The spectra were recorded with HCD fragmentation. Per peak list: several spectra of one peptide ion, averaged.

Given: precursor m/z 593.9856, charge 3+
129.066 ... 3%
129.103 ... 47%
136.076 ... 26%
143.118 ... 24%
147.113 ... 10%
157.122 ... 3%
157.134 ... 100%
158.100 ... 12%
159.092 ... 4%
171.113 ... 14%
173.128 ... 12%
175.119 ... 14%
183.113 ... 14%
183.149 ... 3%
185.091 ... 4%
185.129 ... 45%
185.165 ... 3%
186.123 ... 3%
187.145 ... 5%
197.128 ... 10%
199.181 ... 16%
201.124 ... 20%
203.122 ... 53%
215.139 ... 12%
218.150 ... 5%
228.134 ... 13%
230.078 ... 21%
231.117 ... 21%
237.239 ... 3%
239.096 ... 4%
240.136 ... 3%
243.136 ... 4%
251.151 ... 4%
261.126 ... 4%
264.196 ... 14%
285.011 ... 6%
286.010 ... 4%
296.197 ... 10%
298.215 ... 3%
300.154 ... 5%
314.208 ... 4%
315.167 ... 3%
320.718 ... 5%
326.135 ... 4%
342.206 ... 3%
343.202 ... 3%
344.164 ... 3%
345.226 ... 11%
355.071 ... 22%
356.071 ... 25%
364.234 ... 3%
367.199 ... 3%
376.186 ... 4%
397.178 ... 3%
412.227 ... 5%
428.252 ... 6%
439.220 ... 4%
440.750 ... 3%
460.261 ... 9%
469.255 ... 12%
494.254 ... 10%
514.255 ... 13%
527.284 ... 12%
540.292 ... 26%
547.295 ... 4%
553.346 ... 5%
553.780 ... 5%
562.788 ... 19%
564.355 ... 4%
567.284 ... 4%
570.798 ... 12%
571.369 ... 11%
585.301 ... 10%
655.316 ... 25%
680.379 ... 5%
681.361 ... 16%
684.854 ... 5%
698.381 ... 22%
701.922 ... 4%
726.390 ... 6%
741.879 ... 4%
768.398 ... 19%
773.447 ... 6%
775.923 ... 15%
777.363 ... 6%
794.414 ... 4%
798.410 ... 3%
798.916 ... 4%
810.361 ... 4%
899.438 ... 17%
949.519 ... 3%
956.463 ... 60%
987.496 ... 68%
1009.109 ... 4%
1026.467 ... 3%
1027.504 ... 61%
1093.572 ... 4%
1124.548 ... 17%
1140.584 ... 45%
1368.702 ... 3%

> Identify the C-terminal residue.
K = lysine.

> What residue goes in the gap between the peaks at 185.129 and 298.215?
The observed gap, 113.086, agrees with the residue mass of leucine or isoleucine (L/I), 113.084.

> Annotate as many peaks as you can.
  147.113 y1
  218.150 y2
  412.227 y3
  469.255 y4
  540.292 y5
  655.316 y6
  768.398 y7
  899.438 y8
  956.463 y9
  1027.504 y10
  514.255 y10 2+
  1140.584 y11
  570.798 y11 2+
  684.854 y13 2+
  741.879 y14 2+
  798.410 y15 2+
  185.129 b2
  298.215 b3
  527.284 b5
  129.103 y1-H2O
  201.124 y2-NH3
  376.186 y7-NH3 2+
  157.134 a2
  300.154 int. LDA
  342.206 int. DIL
  798.916 y15 2+ isotope

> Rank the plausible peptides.
#1 AIINDILAGMLDAGH(cam)AK	very strong

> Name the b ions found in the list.
b2, b3 and b5.